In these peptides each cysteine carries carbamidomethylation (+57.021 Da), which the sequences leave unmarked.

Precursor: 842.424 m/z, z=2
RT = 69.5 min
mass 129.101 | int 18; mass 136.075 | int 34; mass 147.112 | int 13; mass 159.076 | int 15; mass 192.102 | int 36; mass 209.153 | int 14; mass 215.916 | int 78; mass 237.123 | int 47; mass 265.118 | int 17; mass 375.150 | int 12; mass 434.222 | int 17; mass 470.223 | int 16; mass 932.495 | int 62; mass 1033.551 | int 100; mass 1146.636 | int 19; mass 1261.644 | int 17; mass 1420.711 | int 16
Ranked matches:
#1 YTGTDLTGTLNLSAEK (prob. 90%)
Mods: none
Chemical formula: C72H118N18O28
Theoretical neutral mass: 1682.8363 Da
Explained intensity: 70%
Species: Streptococcus mutans
Measured neutral mass: 1682.833 Da
Peak assignments: 147.112 [y1]; 434.222 [y4]; 932.495 [y9]; 1033.551 [y10]; 1146.636 [y11]; 1261.644 [y12]; 265.118 [b2]; 129.101 [y1-H2O]; 237.123 [a2]; 159.076 [internal-TG]; 375.150 [internal-TGTD]; 136.075 [immonium Y]

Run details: The specimen is from Streptococcus mutans serotype C. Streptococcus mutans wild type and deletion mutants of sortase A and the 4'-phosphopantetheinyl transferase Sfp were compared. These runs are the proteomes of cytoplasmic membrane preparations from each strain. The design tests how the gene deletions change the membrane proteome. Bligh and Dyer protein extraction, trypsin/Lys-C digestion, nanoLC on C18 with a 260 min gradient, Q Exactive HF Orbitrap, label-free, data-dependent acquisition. Experimental condition: material: cytoplasmic membrane; medium: Terleckyj defined medium; genotype: sfp deletion. Digest: trypsin. The instrument was Q Exactive HF.